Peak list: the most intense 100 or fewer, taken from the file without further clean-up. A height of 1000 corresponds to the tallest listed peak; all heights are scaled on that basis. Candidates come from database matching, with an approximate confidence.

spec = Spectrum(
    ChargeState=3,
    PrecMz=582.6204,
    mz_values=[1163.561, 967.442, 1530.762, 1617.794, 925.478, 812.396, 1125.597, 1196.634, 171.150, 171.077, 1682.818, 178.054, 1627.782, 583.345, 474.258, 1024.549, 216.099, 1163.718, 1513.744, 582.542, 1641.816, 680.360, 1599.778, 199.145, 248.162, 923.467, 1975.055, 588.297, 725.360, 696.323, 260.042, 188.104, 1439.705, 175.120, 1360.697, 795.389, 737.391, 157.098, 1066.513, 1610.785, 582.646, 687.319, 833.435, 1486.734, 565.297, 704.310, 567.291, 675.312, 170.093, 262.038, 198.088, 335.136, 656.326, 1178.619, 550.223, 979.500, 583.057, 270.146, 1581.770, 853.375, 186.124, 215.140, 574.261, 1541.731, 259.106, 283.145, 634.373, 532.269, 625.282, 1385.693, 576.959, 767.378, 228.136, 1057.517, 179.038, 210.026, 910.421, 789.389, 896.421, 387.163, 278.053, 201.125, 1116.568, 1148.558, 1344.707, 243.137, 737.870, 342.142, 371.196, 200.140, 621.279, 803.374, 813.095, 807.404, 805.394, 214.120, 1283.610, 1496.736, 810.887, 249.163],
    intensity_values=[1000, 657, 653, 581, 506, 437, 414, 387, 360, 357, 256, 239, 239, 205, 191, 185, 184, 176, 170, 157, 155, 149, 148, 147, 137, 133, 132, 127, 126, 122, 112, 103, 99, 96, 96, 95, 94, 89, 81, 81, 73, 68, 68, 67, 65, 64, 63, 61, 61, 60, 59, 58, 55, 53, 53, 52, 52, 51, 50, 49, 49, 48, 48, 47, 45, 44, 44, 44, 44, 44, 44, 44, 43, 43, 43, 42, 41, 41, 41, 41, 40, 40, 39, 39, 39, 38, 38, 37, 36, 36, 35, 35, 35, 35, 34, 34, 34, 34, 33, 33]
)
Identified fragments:
m/z 248.162: y_2
m/z 474.258: y_4
m/z 588.297: y_5
m/z 725.360: y_6
m/z 812.396: y_7
m/z 925.478: y_8
m/z 1024.549: y_9
m/z 1125.597: y_10
m/z 1196.634: y_11
m/z 680.360: y_12²⁺
m/z 1530.762: y_14
m/z 1617.794: y_15
m/z 216.099: b_2
m/z 387.163: b_4
m/z 550.223: b_5
m/z 1178.619: y_11-H2O
m/z 1513.744: y_14-NH3
m/z 1599.778: y_15-H2O
m/z 198.088: b_2-H2O
m/z 704.310: b_7-H2O
m/z 803.374: b_8-H2O
m/z 188.104: a_2
m/z 259.106: SGN internal
m/z 335.136: GNY internal
m/z 249.163: y_2 M+1
Candidate sequences:
1. [Carbamidomethyl]-ASGNYATVISHNPETK (confidence 0.80)

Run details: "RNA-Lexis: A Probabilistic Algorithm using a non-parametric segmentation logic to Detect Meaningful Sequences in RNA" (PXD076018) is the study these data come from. Origin (species): Homo sapiens. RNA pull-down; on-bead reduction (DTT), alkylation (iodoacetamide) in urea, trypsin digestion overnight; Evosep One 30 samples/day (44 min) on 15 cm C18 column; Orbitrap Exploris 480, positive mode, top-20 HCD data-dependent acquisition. Digestion enzyme: trypsin. Acquisition instrument: Orbitrap Exploris 480. Fragment m/z values are singly charged equivalents where a charge could be assigned, and as recorded otherwise.